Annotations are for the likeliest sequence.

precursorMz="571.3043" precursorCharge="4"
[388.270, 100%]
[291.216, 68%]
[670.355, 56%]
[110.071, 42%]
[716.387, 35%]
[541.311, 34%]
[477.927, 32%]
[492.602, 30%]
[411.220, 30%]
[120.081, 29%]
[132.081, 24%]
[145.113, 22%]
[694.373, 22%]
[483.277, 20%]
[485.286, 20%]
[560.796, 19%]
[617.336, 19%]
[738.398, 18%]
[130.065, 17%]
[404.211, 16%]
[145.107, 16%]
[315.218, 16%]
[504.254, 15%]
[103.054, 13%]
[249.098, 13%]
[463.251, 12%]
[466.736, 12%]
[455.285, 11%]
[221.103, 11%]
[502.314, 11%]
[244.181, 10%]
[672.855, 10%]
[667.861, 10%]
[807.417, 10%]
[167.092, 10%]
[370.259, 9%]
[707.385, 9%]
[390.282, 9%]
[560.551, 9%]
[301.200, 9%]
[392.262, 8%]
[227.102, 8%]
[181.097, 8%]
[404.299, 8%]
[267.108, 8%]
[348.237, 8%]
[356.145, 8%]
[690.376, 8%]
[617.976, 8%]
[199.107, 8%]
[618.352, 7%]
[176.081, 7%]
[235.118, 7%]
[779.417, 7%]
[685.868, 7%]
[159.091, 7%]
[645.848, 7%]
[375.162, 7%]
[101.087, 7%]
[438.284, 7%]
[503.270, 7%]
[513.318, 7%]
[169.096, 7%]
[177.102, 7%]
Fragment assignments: 110.07 imm(H); 244.18 b1; 291.22 y1; 315.22 b2; 356.15 internal-PEE; 370.26 y2-18; 388.27 y2; 404.21 b6^2+; 466.74 y7-18^2+; 485.29 y3-17; 502.31 y3; 503.27 b8^2+; 513.32 a4; 541.31 b4; 670.36 b5; 738.40 y12^2+; 779.42 a6; 807.42 b6
Possible sequences:
* (itraq4)-VAPEEHPTLLTEAPLNPK(itraq4) + a calcium ion in place of two protons (+37.947 Da) (site open) (90%)

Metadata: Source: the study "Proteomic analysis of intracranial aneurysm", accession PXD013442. In terms of species, the sample is from Homo sapiens. The sample: material: brain vessel tissue; groups in itraq mix: control and three intracranial aneurysm subgroups (pooled). The protein sample was treated with trypsin for digestion. Data were collected with HCD fragmentation on LTQ Orbitrap.